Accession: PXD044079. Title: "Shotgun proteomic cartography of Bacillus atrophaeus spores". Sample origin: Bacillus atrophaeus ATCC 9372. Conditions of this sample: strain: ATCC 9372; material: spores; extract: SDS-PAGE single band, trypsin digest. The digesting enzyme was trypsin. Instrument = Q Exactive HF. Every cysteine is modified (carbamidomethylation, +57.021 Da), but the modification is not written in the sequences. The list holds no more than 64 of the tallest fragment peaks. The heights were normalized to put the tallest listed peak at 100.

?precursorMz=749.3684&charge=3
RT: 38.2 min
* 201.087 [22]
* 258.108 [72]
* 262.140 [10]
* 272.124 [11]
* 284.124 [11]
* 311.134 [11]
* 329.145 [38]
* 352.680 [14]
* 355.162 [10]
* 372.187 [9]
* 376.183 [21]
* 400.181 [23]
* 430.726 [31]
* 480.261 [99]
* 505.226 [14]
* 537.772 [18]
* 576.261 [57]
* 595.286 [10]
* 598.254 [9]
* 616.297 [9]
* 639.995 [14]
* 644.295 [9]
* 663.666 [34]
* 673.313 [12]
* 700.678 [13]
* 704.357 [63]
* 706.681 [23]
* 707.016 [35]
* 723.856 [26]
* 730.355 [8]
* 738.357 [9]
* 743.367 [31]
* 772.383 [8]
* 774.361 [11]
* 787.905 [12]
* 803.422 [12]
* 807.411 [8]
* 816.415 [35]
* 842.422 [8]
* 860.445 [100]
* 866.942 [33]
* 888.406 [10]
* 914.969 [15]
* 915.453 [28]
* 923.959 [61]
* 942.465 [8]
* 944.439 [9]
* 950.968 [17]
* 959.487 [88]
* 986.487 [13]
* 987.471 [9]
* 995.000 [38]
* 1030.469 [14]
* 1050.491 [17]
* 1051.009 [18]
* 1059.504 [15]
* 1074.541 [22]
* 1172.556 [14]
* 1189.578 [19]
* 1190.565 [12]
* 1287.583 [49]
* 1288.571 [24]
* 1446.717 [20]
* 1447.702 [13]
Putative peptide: GAEAANTGKGSLDDVGVKAENDK
P(correct): 99%
PTMs: none
Formula: C91H152N28O38
Backbone bonds with an ion: 21 of 22
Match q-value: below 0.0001
Protein: Oligopeptide ABC transporter (Binding lipoprotein) (BATR1942_03350, A0ABM5LUU7)
Species: Bacillus atrophaeus
Observed mass: 2245.083 Da
Order taken from the database: G10-S11
Identified fragments:
m/z 201.087: AE internal
m/z 258.108: b3
m/z 262.140: y2
m/z 272.124: AEA internal
m/z 311.134: b4-H2O
m/z 329.145: b4
m/z 352.680: y6++
m/z 372.187: a5
m/z 376.183: y3
m/z 400.181: b5
m/z 430.726: y8++
m/z 480.261: y9++
m/z 505.226: y4
m/z 537.772: y10++
m/z 576.261: y5
m/z 595.286: y11++
m/z 598.254: b7-NH3
m/z 644.295: b14++
m/z 663.666: y20+++
m/z 704.357: y6
m/z 706.681: y21+++
m/z 707.016: y21+++ isotope
m/z 723.856: y14++
m/z 730.355: y22+++
m/z 743.367: prec-H2O+++
m/z 787.905: y15++
m/z 803.422: y7
m/z 807.411: y16-H2O++
m/z 816.415: y16++
m/z 860.445: y8
m/z 866.942: y17++
m/z 915.453: y18-NH3++
m/z 923.959: y18++
m/z 944.439: b11
m/z 950.968: y19-NH3++
m/z 959.487: y19++
m/z 986.487: y20-NH3++
m/z 995.000: y20++
m/z 1050.491: b22++
m/z 1051.009: y21-NH3++
m/z 1059.504: y21++
m/z 1074.541: y10
m/z 1172.556: b13
m/z 1189.578: y11
m/z 1287.583: b14
m/z 1446.717: y14